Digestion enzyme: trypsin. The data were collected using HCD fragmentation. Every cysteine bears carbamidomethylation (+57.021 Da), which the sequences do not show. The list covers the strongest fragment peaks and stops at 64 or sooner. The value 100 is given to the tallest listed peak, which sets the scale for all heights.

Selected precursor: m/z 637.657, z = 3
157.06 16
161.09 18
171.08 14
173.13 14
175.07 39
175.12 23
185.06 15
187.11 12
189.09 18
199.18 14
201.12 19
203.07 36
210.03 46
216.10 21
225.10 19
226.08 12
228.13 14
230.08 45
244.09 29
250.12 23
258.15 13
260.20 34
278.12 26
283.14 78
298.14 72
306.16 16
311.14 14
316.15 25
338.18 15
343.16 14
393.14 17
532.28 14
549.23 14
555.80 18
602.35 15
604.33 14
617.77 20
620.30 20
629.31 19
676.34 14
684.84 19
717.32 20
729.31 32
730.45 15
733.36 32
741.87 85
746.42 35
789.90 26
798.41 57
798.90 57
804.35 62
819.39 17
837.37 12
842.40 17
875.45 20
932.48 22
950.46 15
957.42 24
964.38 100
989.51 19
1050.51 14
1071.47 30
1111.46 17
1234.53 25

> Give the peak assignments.
260.20 y2; 602.35 y5; 730.45 y6; 555.80 y9^2; 684.84 y11^2; 741.87 y12^2; 798.41 y13^2; 203.07 b2; 316.15 b3; 676.34 y11-NH3^2; 733.36 y12-NH3^2; 789.90 y13-NH3^2; 185.06 b2-H2O; 298.14 b3-H2O; 175.07 a2; 343.16 int VNE

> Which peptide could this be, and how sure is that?
DSLLNEENEHKVNELK, firm
Likely co-fragmented peptide: STNYDVYNDLNNCGHK [z=3] - 189.09 b2; 842.40 y7; 957.42 y8; 1071.47 y9; 1234.53 y10